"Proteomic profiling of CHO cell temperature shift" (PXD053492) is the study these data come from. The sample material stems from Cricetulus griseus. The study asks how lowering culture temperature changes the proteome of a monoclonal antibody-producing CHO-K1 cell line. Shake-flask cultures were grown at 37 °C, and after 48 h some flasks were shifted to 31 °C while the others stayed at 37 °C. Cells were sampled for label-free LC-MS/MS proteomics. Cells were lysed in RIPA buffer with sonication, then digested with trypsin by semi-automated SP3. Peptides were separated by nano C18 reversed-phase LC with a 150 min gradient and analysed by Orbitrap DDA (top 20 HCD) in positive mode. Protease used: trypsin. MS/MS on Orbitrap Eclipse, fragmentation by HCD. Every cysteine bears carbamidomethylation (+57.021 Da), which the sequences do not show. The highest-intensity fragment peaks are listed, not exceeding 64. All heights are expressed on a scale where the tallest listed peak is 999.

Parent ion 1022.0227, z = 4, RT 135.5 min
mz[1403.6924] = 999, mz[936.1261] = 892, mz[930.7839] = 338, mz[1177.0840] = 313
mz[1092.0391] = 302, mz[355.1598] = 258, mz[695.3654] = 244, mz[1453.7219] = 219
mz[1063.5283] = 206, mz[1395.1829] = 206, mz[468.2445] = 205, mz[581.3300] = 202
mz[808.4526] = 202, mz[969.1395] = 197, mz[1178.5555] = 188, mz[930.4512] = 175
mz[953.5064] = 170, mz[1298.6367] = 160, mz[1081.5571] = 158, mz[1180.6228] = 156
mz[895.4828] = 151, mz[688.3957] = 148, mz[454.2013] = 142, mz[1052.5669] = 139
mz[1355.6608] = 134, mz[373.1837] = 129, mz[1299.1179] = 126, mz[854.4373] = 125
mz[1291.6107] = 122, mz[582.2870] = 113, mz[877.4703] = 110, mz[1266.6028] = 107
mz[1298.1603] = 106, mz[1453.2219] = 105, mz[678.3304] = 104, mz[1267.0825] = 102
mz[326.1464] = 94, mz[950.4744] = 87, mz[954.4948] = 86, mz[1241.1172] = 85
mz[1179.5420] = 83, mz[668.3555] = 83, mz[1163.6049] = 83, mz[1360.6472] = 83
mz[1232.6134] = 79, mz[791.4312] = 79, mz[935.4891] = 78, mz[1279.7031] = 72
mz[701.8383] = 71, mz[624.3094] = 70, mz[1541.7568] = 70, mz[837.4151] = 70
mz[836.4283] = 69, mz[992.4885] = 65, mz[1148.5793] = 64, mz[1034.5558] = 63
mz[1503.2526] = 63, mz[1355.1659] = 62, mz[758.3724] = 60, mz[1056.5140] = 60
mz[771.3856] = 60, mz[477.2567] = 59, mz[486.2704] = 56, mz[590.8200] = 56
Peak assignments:
m/z 688.40: y6
m/z 1063.53: y9 +EMD
m/z 1178.56: y10 +D
m/z 1291.61: y11 +I
m/z 1541.76: y13 +HL
m/z 771.39: y13^2
m/z 992.49: y17^2
m/z 1056.51: y18^2 +Q
m/z 1092.04: y19^2 +A
m/z 1148.58: y20^2 +I
m/z 1177.08: y21^2 +G
m/z 1241.12: y22^2 +Q
m/z 1298.16: y23^2 +N
m/z 1355.17: y24^2 +N
m/z 1403.69: y25^2 +P
m/z 936.13: y25^3
m/z 1453.22: y26^2 +V
m/z 969.14: y26^3
m/z 582.29: b5
m/z 695.37: b6 +L
m/z 808.45: b7 +L
m/z 895.48: b8 +S
m/z 1081.56: b9 +W
m/z 1180.62: b10 +V
m/z 1279.70: b11 +V
m/z 854.44: y15-H2O^2
m/z 1232.61: y22-NH3^2
m/z 1395.18: y25-NH3^2
m/z 791.43: b7-NH3
m/z 877.47: b8-H2O
m/z 1163.60: b10-NH3
m/z 1503.25: b27-NH3^2
m/z 326.15: PNN internal
m/z 355.16: PQE internal
m/z 373.18: SWV internal
m/z 454.20: PNNQ internal
m/z 468.24: PQEL internal
m/z 486.27: LSWV internal
m/z 581.33: PQELL internal
m/z 624.31: PNNQGI internal
m/z 668.36: PQELLS internal
m/z 1355.66: y24^2 M+1
m/z 1453.72: y26^2 M+1
Sequences that fit:
1. LNPQELLSWVVPNNQGIAQEEALHLIDEMDLNADKK | 0.99
Error: +1.0 ppm
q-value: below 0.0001
Neutral mass: 4084.062 Da